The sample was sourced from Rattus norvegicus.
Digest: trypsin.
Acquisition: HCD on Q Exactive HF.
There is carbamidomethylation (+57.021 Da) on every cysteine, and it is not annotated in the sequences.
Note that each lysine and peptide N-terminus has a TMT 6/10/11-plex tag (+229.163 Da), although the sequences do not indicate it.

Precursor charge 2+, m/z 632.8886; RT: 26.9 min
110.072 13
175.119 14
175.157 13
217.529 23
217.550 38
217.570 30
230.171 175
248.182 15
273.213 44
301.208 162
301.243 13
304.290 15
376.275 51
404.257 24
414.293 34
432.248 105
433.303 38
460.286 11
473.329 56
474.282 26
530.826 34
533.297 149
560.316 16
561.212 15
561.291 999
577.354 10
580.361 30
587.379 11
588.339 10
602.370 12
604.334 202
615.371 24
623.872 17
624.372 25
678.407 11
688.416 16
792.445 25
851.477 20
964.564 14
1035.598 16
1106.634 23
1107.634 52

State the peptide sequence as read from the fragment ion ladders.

Given a precursor m/z of 632.8886 and a charge of 2+, the neutral mass equals 1263.763 Da.

The y ladder begins at 19.018 (water plus a proton) and is read from the C-terminus:
y1 376.275: +357.257 = K(+229.16)
y2 473.329: +97.054 = P
y3 587.379: +114.050 = N
y4 688.416: +101.037 = T
y5 851.477: +163.061 = Y
y6 964.564: +113.087 = L/I
The gap from the last y ion to the whole peptide (MH+) is 300.21, which corresponds to A with the terminal +229.16

b series (read from the N-terminus; start 1.007, a proton):
b1 301.208: +300.201 = A with the terminal +229.16
b2 414.293: +113.085 = L/I
b3 577.354: +163.061 = Y
b4 678.407: +101.053 = T
b5 792.445: +114.038 = N
Remainder from the last b ion to MH+ minus water: 454.31 = tentatively K(+229.16) + P, order unknown

Matched to ALYTNPK, 1263.759 Da calc. The masses do not tell L from I, so that choice is not read from the ladders.

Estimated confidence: confident
Peak assignments:
  230.171 tag ion
  273.213 a1
  301.208 b1
  376.275 y1
  414.293 b2
  473.329 y2
  577.354 b3
  587.379 y3
  623.872 parent-H2O 2+
  624.372 parent-NH3 2+
  678.407 b4
  688.416 y4
  792.445 b5
  851.477 y5
  964.564 y6